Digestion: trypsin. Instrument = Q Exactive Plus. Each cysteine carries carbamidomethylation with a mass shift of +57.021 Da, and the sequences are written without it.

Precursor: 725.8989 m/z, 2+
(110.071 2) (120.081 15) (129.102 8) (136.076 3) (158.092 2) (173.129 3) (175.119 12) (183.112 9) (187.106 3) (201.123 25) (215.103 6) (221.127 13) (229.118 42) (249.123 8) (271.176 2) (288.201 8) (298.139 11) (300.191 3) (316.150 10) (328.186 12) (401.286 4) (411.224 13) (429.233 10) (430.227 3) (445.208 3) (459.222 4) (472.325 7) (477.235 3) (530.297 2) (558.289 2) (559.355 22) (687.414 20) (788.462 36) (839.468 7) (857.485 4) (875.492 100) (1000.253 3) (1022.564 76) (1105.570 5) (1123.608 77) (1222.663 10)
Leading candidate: LDVTFSTQSALLR
Chance of being right: 0.99
Modifications: none | Calculated mass: 1449.7827 Da | Explained intensity: 89% | Bonds covered: 11 of 12 | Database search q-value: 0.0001 | Precursor neutral mass: 1449.783 Da | Order taken from the database: L1-D2
Ion assignments: immonium F at 120.081 | y1-17 at 158.092 | y1 at 175.119 | internal DV-28 at 187.106 | a2 at 201.123 | internal DV at 215.103 | internal TF-28 at 221.127 | b2 at 229.118 | internal TF at 249.123 | y2-17 at 271.176 | y2 at 288.201 | internal DVT-18 at 298.139 | a3 at 300.191 | internal DVT at 316.150 | b3 at 328.186 | y3 at 401.286 | b4-18 at 411.224 | b4 at 429.233 | y4 at 472.325 | b5-18 at 558.289 | y5 at 559.355 | y6 at 687.414 | y7 at 788.462 | y8-18 at 857.485 | y8 at 875.492 | y9 at 1022.564 | y10 at 1123.608